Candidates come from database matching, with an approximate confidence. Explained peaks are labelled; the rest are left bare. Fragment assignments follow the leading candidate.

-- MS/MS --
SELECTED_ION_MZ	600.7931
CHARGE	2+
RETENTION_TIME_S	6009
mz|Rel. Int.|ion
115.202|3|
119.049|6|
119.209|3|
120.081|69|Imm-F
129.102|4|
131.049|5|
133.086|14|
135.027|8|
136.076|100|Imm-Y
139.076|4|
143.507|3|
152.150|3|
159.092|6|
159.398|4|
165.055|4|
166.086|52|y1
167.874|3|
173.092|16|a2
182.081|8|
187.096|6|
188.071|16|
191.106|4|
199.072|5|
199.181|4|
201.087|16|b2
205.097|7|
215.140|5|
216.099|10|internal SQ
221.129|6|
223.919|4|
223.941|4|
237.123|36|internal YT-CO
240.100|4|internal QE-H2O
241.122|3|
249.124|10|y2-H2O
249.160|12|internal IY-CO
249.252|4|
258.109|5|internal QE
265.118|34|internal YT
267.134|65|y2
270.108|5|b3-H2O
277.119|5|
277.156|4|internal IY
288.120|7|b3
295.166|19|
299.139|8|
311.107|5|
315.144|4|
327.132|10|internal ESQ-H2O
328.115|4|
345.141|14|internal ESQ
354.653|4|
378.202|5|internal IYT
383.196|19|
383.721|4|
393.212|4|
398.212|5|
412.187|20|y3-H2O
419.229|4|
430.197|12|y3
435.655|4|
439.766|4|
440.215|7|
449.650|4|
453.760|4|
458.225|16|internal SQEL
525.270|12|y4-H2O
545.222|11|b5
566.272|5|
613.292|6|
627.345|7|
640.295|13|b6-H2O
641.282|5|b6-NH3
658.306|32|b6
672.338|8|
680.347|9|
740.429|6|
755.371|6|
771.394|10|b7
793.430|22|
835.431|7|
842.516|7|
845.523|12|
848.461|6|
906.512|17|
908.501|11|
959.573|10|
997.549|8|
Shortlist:
- AESQELIYTF	99%
PTMs: none
Elemental formula: C55H81N11O19
Bonds covered: 7 of 9
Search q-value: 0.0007
Protein match: Tripartite motif-containing protein 26 (TRIM26, Q12899)
Residues: 505-514
Observed mass: 1199.572 Da
Order not fixed by the main ion series: A1-E2, Q4-E5

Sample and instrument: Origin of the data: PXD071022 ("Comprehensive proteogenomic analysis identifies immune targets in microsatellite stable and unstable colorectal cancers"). The sample comes from Homo sapiens. Conditions of this sample: material: primary tumor tissue (sigmoid colon); clinical group: colon adenocarcinoma; extract: HLA class I peptides (W6/32 immunoprecipitation). Sample preparation did not include digestion with a protease. The mass spectrometer used for acquisition was Orbitrap Ascend.